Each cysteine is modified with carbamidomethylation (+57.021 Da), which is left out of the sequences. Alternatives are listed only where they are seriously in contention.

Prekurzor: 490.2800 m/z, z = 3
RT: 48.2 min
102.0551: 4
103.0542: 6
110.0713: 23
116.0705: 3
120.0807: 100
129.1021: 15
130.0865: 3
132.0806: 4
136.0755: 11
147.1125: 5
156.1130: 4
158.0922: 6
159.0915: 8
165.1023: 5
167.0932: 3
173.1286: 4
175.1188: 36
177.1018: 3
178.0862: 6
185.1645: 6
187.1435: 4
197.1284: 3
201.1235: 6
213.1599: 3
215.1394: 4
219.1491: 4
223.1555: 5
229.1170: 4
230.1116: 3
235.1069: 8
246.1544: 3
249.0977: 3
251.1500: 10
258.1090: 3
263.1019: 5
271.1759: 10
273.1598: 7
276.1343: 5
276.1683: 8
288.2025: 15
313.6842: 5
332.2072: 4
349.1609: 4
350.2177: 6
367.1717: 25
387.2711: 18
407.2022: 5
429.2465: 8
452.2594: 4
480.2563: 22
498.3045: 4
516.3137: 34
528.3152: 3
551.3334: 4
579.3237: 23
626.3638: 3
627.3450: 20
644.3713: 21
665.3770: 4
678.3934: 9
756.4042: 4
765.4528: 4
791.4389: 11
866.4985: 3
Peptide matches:
1) TQHLVVFQEVIR [confident, 99%]
Chemical formula: C67H109N19O18 | Calculated mass: 1467.8198 Da | Share of listed intensity explained: 73% | Cleavages seen: 10 of 11 | Protein's organism: Escherichia coli | Residues the ladder does not order: T1-Q2
Fragment assignments: 102.06 [imm. E]; 110.07 [imm. H]; 120.08 [imm. F]; 158.09 [y1-NH3+]; 175.12 [y1+]; 185.16 [internal LV-CO]; 201.12 [internal EV-CO]; 213.16 [internal LV]; 223.16 [internal HL-CO]; 229.12 [internal EV]; 230.11 [b2+]; 251.15 [internal HL]; 258.11 [internal QE]; 271.18 [y2-NH3+]; 276.13 [internal FQ]; 288.20 [y2+]; 313.68 [y5-H2O++]; 349.16 [b3-H2O+]; 350.22 [internal HLV]; 367.17 [b3+]; 387.27 [y3+]; 452.26 [a4+]; 480.26 [b4+]; 498.30 [y4-H2O+]; 516.31 [y4+]; 579.32 [b5+]; 626.36 [y5-H2O+]; 627.35 [y5-NH3+]; 644.37 [y5+]; 678.39 [b6+]; 791.44 [y6+]

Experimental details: Source species: Escherichia coli. Digestion was done with trypsin. Spectra were recorded on Q Exactive using HCD fragmentation.